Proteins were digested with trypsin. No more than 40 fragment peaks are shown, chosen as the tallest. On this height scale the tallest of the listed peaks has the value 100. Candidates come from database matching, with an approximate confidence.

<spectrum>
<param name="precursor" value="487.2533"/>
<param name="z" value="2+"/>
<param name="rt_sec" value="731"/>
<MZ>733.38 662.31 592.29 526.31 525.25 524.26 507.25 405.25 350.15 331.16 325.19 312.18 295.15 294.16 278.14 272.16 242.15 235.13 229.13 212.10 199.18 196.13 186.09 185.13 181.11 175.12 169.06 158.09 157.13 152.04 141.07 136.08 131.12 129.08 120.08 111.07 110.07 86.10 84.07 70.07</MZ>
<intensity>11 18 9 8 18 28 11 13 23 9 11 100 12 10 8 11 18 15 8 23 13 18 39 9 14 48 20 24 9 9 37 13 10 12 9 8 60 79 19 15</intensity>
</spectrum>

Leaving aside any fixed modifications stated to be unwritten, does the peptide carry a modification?
None to report.

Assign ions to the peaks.
175.12 -> y1, 312.18 -> y2, 524.26 -> y4, 331.16 -> y5^2, 242.15 -> b2, 662.31 -> b6, 158.09 -> y1-NH3, 295.15 -> y2-NH3, 185.13 -> internal IA, 350.15 -> internal HPD, 70.07 -> immonium P, 86.10 -> immonium L/I, 110.07 -> immonium H, 525.25 -> y4 iso1

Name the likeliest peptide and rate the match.
1. QIAHPDHR - 0.99

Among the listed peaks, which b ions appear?
b2 and b6.

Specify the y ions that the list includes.
y1, y2, y4 and y5.

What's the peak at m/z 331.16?
m/z: 331.16 | Ion: y5^2 | Description: the last 5 residues (HPDHR), charge 2+

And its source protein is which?
Uncharacterized protein LOC409180 isoform X1 (LOC409180, A0A7M7IMH5), residues 457 to 464 (not unique: other genes encoding it, 1).